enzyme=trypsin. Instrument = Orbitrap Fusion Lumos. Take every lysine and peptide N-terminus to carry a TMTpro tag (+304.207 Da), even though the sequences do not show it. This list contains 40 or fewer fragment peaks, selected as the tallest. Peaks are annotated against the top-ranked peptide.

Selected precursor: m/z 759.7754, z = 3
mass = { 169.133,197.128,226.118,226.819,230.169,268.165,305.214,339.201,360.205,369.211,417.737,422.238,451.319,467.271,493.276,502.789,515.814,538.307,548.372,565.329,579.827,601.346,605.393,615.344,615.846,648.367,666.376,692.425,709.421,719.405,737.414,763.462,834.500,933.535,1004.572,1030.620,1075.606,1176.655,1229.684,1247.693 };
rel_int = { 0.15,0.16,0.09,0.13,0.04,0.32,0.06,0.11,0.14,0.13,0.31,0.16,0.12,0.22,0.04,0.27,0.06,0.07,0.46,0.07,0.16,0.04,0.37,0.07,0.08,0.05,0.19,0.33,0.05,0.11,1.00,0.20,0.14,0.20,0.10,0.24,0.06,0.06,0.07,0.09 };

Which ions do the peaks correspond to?
737.414,b4
548.372,y2
605.393,y3
692.425,y4
268.165,int APV
1030.620,y8
933.535,b6
763.462,y5
666.376,b3
197.128,int PV
169.133,int PV-CO
834.500,y6
369.211,int TAPV
451.319,y1
719.405,b4-H2O
339.201,int APVA
1004.572,b7
1247.693,b10
565.329,b2
1229.684,b10-H2O
1176.655,b9
305.214,cleaved tag
1075.606,b8
515.814,y8++
709.421,a4
648.367,b3-H2O

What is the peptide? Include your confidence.
1. PYTAPVAATAPVAASGPK (99%)

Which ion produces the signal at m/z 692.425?
Assignment for m/z 692.425: y4, i.e. the last 4 residues (SGPK), charge 1+.

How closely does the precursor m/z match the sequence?
The calculated value is m/z 759.7748, and the resulting error is +0.8 ppm.